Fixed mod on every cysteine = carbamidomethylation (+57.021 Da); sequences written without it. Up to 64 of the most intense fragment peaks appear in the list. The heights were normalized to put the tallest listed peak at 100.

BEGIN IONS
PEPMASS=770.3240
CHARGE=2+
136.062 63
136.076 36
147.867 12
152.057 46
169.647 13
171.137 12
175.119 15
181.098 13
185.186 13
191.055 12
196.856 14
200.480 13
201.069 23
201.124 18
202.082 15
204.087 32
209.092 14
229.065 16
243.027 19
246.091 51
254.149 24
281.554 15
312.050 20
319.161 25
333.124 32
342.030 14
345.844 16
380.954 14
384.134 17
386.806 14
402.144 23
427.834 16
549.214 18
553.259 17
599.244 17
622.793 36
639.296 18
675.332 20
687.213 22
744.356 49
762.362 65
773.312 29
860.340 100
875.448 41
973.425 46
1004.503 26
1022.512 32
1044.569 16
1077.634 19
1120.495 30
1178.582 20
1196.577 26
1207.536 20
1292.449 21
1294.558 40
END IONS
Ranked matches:
- MNSSFLSSSS[+79.9663]IGDK	more likely than not, 70%
- MNSSFLSSS[+79.9663]SIGDK	less likely, 15%
- MNSSFLSS[+79.9663]SSIGDK	less likely, 15%
The site of the modification is ambiguous.
Observed mass: 1538.633 Da
Labelled peaks (top candidate):
ion	m/z
y3	319.161
y5	599.244
y7	773.312
y8	860.340
y9	973.425
y10	1120.495
y11	1207.536
y12	1294.558
b2	246.091
b3	333.124
y7-H3PO4	675.332
y8-H3PO4	762.362
y9-H3PO4	875.448
y10-H3PO4	1022.512
y12-H3PO4	1196.577
b2-NH3	229.065
b4-H2O	402.144
b5-H2O	549.214
internal LS	201.124
internal NS	202.082

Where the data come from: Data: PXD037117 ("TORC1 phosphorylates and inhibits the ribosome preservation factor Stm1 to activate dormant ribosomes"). The study's record names Saccharomyces cerevisiae and Homo sapiens. Sample conditions: extract: phosphopeptides (Fe(III)-IMAC enrichment). Instrument = Orbitrap Fusion Lumos.